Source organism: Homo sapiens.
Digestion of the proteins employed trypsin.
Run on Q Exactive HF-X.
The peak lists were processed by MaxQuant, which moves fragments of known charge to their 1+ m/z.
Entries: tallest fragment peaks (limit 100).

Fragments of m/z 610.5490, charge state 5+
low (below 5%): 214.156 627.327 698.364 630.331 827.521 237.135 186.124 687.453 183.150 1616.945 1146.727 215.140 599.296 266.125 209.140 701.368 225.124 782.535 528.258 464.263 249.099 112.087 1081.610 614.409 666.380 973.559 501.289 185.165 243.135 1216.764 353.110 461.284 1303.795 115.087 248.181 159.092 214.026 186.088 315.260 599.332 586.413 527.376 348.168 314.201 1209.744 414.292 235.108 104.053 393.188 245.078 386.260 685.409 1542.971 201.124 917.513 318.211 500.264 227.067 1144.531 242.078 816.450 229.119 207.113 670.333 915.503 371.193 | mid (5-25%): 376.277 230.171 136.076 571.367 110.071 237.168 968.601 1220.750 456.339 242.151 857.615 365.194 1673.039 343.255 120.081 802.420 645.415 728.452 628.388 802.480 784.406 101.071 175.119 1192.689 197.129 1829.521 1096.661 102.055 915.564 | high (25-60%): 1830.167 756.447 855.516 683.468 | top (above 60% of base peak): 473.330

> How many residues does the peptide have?
24 residues in total.

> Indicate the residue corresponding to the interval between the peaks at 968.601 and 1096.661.
Gap: 128.060 | Match: glutamine (Q) | Residue mass: 128.059

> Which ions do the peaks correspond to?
[(376.277, "y1 +K[TMT6plex]"), (473.330, "y2 +P"), (237.168, "y2²⁺"), (586.413, "y3 +I"), (683.468, "y4 +P"), (782.535, "y5 +V"), (1146.727, "y8 +VQH"), (343.255, "b1 +[TMT6plex]-L"), (456.339, "b2 +I"), (571.367, "b3 +D"), (628.388, "b4 +G"), (756.447, "b5 +Q"), (855.516, "b6 +V"), (968.601, "b7 +I"), (1096.661, "b8 +Q"), (1209.744, "b9 +L"), (315.260, "a1"), (728.452, "a5"), (827.521, "a6"), (186.088, "internal GQ"), (197.129, "internal VP"), (201.124, "internal ID-CO"), (207.113, "internal AY-CO"), (209.140, "internal HV-CO"), (214.156, "internal IQ-CO"), (215.140, "internal LE-CO"), (225.124, "internal LE-H2O"), (227.067, "internal ED-H2O"), (229.119, "internal ID"), (235.108, "internal AY"), (237.135, "internal HV"), (242.151, "internal IQ"), (243.135, "internal LE"), (245.078, "internal ED"), (266.125, "internal QH"), (365.194, "internal VQH"), (371.193, "internal QLE"), (464.263, "internal VQHV"), (528.258, "internal YVQH"), (101.071, "imm Q"), (102.055, "imm E"), (110.071, "imm H"), (136.076, "imm Y"), (230.171, "whole tag")]

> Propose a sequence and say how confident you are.
[TMT6plex]-LIDGQVIQLEDGSAAYVQHVPIPK[TMT6plex] [0.99]

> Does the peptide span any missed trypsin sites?
It has none.